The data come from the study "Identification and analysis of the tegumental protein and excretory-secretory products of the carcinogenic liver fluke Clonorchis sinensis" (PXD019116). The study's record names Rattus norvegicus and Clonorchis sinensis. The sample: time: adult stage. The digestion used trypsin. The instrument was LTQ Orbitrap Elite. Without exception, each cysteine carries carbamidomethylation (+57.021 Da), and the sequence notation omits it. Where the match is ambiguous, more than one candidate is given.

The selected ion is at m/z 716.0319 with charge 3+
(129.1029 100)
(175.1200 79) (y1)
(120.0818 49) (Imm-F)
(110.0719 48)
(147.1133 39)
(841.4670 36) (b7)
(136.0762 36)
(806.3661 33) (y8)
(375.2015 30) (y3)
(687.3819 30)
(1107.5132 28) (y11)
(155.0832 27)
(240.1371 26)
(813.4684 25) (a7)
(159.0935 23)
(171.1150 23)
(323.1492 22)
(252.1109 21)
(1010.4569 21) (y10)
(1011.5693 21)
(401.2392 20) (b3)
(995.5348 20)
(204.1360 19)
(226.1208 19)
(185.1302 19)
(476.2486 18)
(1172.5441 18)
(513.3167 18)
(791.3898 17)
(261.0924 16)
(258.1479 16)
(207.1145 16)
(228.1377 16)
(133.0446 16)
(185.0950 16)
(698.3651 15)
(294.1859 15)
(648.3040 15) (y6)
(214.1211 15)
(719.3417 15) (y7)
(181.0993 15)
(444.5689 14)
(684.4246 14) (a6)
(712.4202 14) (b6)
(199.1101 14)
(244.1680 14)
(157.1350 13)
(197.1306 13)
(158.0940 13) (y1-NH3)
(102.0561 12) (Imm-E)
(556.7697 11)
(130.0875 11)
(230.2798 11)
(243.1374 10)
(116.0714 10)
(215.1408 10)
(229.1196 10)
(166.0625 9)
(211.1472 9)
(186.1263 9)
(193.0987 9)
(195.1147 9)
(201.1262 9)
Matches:
1) MLRPTIEPTPGFSASADAER (confidence 0.99)
Monoisotopic mass: 2145.0525 Da | Matched intensity: 31% | Bonds covered: 10 of 19 | Measured neutral mass: 2145.074 Da | Order taken from the database: M1-R3, P4-I6, P8-T9, G11-F12, S15-D17, A18-E19